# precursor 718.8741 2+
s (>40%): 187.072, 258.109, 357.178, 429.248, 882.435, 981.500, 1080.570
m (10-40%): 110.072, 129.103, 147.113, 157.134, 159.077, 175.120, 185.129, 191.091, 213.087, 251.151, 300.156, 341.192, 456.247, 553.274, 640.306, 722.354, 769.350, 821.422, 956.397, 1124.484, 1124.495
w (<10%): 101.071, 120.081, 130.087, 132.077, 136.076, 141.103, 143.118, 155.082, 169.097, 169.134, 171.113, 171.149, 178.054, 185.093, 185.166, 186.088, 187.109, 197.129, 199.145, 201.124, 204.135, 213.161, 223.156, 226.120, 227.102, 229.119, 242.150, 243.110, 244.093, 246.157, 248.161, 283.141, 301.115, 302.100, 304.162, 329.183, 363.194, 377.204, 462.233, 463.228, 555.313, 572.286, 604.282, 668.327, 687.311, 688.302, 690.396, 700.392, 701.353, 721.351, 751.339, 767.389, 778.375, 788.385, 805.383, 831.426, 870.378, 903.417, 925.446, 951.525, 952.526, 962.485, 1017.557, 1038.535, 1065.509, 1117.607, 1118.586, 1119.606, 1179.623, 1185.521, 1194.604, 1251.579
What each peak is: 147.113 (y1) | 204.135 (y2) | 341.192 (y3) | 553.274 (y5) | 640.306 (y6) | 769.350 (y7) | 882.435 (y8) | 981.500 (y9) | 1080.570 (y10) | 187.072 (b2) | 258.109 (b3) | 357.178 (b4) | 456.247 (b5) | 555.313 (b6) | 129.103 (y1-H2O) | 130.087 (y1-NH3) | 187.109 (y2-NH3) | 751.339 (y7-H2O) | 159.077 (a2) | 329.183 (a4) | 143.118 (internal AV-CO) | 171.113 (internal AV) | 171.149 (internal VV-CO) | 185.093 (internal SP) | 185.166 (internal VL-CO) | 199.145 (internal VV) | 213.087 (internal PD) | 213.161 (internal VL) | 242.150 (internal AAV) | 110.072 (H immonium)
Candidates, best first: {"DAAVVVLESPDHGK": 0.99}
PTMs: none
Precursor mass error: +2.0 ppm
Explained intensity: 54%
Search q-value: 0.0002
Source protein: Tyrocidine synthase 3 (tycC7, A0ABY3ZDT2)
Order taken from the database: D1-A2, P10-D11

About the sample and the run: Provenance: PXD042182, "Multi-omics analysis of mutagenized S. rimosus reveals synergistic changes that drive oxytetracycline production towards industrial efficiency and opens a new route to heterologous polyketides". Species sampled: Streptomyces rimosus subsp. rimosus. Sample conditions: material: cells. Proteins were cut into peptides with trypsin. Acquisition instrument: Q Exactive HF. Processing: isotope clusters collapsed and converted to charge 1; other peaks left as measured.